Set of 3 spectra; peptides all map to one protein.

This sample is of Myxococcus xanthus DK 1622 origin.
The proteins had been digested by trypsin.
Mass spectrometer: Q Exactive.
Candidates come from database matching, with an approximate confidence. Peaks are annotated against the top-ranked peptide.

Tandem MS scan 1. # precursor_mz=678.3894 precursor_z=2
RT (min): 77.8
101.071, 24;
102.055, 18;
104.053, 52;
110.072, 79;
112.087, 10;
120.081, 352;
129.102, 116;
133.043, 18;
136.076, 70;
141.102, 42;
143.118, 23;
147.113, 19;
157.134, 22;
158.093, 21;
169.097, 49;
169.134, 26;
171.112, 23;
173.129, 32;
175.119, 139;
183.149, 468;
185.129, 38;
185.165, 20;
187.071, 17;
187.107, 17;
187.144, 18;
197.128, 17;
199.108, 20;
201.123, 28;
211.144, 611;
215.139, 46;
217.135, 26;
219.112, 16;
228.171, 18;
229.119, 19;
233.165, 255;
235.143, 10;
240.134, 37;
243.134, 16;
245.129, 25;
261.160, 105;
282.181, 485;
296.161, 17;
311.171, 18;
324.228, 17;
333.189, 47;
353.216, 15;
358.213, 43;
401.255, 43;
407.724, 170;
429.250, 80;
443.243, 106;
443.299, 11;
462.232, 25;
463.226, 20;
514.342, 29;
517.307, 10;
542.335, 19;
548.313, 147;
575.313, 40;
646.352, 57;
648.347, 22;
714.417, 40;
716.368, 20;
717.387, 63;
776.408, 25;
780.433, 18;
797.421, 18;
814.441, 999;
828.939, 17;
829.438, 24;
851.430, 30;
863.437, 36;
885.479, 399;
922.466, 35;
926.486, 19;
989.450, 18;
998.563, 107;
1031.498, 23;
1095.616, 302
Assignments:
102.06  Imm-E
112.09  Imm-R-NH3
120.08  Imm-F
141.10  int(AP-CO)
157.13  int(LA-CO)
158.09  y1-NH3+
169.10  int(AP)
175.12  y1+
183.15  int(LP-CO)
185.13  int(LA)
211.14  int(LP)
215.14  int(LE-CO)
233.17  a2+
240.13  int(APA)
243.13  int(LE)
261.16  b2+
282.18  int(PLA)
311.17  int(APAA)
324.23  int(LPL)
333.19  y3+
353.22  int(LAPA)
358.21  b3+
407.72  y8++
443.24  y9++
462.23  y4+
514.34  a5+
542.34  b5+
548.31  y11++
575.31  y5+
646.35  y6+
717.39  y7+
797.42  y8-NH3+
814.44  y8+
885.48  y9+
998.56  y10+
1095.62  y11+
Proposed sequence: FLPLAPAALEASR
Confidence: 99%

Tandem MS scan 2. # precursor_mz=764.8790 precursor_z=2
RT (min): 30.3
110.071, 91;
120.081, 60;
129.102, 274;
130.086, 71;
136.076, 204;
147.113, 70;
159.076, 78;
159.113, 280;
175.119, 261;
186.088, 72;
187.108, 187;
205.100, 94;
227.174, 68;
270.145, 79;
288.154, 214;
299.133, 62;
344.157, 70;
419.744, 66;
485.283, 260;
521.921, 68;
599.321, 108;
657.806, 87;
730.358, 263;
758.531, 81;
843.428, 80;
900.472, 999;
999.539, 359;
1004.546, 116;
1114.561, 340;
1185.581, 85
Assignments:
159.08  b2+
175.12  y1+
186.09  int(AN)
344.16  b4+
485.28  y5+
599.32  y6+
730.36  y7+
900.47  y9+
999.54  y10+
1114.56  y11+
Proposed sequence: ASANADVGLMNPGGVR
Confidence: 99%

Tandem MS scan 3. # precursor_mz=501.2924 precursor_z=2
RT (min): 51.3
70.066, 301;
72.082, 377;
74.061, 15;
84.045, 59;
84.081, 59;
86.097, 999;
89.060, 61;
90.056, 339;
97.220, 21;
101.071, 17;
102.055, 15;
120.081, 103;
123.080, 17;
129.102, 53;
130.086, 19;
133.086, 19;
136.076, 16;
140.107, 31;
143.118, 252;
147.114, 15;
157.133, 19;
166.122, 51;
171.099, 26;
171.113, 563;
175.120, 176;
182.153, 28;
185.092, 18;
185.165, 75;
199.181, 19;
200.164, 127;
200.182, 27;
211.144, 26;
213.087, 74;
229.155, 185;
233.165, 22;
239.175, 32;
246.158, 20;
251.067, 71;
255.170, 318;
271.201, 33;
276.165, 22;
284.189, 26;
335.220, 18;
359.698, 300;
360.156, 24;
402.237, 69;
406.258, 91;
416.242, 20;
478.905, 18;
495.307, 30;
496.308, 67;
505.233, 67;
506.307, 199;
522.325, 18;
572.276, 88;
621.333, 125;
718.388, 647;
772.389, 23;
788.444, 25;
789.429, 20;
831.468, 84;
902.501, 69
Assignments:
70.07  Imm-P
72.08  Imm-V
86.10  Imm-L/I
120.08  Imm-F
143.12  a2+
171.11  b2+
175.12  y1+
185.09  int(PD-CO)
211.14  int(LP)
213.09  int(PD)
246.16  y2+
359.70  y6++
360.16  int(PDF)
416.24  y7++
506.31  y4+
621.33  y5+
718.39  y6+
831.47  y7+
902.50  y8+
Proposed sequence: VALPDFLAR
Confidence: 99%

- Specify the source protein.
  5`-nucleotidase family protein (MXAN_5325, Q1D1J8).

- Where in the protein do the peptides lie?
  FLPLAPAALEASR (213-225), ASANADVGLMNPGGVR (421-436), VALPDFLAR (524-532).

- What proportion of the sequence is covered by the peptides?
  Covered residues: 38/595 (6%).